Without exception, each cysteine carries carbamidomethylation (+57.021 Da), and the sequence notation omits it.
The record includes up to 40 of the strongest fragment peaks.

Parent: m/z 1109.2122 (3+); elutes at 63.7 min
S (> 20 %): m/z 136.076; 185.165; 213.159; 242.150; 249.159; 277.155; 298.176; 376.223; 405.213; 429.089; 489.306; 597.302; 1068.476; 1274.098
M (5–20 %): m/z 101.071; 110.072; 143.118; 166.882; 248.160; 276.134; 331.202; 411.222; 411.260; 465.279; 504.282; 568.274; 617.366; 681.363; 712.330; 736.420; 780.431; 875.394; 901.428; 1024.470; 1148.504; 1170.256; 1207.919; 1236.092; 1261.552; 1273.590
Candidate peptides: {"IVYLQYPSLIPHHQCSQLCLYDWYTK": 0.90}
Mods: only the fixed ones; Formula: C155H225N37O41S2; Intensity explained: 81%; Protein match: Acylamino-acid-releasing enzyme (APEH, P13798); Position in protein: 314-339
Peak labels: y2 = 248.160, y3 = 411.222, y4 = 597.302, y5 = 712.330, y6 = 875.394, y8 = 1148.504, y16++ = 1068.476, y20++ = 1273.590, b2 = 213.159, b3 = 376.223, b4 = 489.306, b5 = 617.366, b6 = 780.431, a2 = 185.165, int LQ = 242.150, int YL-CO = 249.159, int YL = 277.155, int PSL = 298.176, int YLQ = 405.213, int PSLI = 411.260, int VYLQ = 504.282, int YLQY = 568.274, immonium Q = 101.071, immonium H = 110.072, immonium Y = 136.076, y20++ M+1 = 1274.098

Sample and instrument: Material from Homo sapiens was analysed. Conditions of this sample: clinical group: histologically normal; time: adult; material: CD4+ T cells; extract: SDS-PAGE gel protein fractionation; method: gel fractionation, LTQ Orbitrap Velos; fraction: 32. Protease: trypsin. Fragmented using HCD.